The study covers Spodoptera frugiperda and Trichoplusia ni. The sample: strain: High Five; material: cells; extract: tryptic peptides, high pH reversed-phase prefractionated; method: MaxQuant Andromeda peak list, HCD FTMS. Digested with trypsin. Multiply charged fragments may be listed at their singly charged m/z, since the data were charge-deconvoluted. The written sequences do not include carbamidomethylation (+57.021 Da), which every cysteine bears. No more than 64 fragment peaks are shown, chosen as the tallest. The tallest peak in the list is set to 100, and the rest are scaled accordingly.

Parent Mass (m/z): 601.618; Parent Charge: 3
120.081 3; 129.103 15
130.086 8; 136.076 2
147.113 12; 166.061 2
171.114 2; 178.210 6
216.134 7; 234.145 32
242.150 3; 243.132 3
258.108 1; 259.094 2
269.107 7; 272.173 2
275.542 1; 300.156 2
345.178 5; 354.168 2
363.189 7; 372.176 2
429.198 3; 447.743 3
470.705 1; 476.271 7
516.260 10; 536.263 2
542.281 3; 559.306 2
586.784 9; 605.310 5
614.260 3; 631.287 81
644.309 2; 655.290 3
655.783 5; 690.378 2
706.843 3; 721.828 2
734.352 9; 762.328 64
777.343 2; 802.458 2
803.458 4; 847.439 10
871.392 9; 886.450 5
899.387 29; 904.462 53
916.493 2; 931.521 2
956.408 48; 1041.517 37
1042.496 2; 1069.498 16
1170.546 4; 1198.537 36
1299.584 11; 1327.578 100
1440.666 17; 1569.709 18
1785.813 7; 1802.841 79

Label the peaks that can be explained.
{"y1 +K": 147.113, "y2 +S": 234.145, "y3 +E": 363.189, "y4 +L": 476.271, "y5 +E": 605.310, "y6 +E": 734.352, "y7 +L": 847.439, "y8 +G": 904.462, "y9 +H": 1041.517, "y10²⁺ +M": 586.784, "y11²⁺ +D": 644.309, "b4": 516.260, "b5 +D": 631.287, "b6 +M": 762.328, "b7 +H": 899.387, "b8 +G": 956.408, "b9 +L": 1069.498, "b10 +E": 1198.537, "b11 +E": 1327.578, "b12 +L": 1440.666, "b13 +E": 1569.709, "y1-H2O": 129.103, "y1-NH3": 130.086, "y2-H2O": 216.134, "y3-H2O": 345.178, "y8-H2O": 886.450, "b5-NH3": 614.260, "b11-H2O²⁺": 655.290, "b11-NH3²⁺": 655.783, "a7": 871.392, "a10": 1170.546, "a11": 1299.584, "precursor": 1802.841, "internal GL": 171.114, "internal LE": 243.132, "internal EE": 259.094, "internal MH": 269.107, "internal GLE": 300.156, "internal LEE-H2O": 354.168, "internal LEE": 372.176, "internal GLEE": 429.198}

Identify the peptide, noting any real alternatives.
RMLDDMHGLEELESK
Confidence: near certain, 99%

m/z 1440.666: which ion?
mz=1440.666; ion=b12; description=the first 12 residues (RMLDDMHGLEEL), charge 1+

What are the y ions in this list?
y1, y2, y3, y4, y5, y6, y7, y8, y9, y10 and y11.

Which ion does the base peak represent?
The peak at m/z 1327.578 is b11: the first 11 residues (RMLDDMHGLEE), charge 1+.